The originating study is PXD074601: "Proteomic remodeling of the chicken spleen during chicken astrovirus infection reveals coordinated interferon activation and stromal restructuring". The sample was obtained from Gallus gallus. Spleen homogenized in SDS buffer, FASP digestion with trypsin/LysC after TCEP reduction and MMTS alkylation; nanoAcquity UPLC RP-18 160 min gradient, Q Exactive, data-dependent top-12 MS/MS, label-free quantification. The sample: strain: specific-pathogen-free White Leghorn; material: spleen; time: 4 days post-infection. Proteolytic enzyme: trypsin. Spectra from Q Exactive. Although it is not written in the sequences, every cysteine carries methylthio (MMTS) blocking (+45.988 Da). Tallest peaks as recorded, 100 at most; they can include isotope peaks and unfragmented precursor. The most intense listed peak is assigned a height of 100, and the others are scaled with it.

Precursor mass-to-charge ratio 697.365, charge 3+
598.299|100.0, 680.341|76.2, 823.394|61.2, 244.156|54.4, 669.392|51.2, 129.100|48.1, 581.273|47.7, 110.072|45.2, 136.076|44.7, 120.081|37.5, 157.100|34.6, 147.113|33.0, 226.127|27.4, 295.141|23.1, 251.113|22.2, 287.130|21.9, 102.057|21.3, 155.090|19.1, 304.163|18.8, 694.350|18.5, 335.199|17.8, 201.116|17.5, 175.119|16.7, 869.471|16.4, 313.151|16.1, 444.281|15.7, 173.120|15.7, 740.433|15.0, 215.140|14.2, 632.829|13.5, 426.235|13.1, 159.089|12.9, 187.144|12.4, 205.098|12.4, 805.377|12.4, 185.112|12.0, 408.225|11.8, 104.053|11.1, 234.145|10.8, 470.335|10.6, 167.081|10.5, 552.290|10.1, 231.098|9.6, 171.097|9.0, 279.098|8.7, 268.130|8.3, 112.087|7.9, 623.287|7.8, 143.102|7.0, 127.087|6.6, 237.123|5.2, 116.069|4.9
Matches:
1) TVNHELEPSTLEAPGASIPK (strong)
Molecular formula: C91H148N24O32
Theoretical neutral mass: 2089.0691 Da
Share of listed intensity explained: 31%
Cleavages seen: 8 of 19
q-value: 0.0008
Protein's organism: Gallus gallus
Residues whose order the peaks leave open: T1-E5, P8-L11, P14-A16, S17-P19
Assigned peaks:
mz,ion
110.072,Imm-H
147.113,y1
313.151,int(PGAS)
335.199,y7++
426.235,y9-H2O++
444.281,y4
581.273,b5
669.392,y7
694.350,b6
740.433,y8
805.377,b7-H2O
823.394,b7
869.471,y9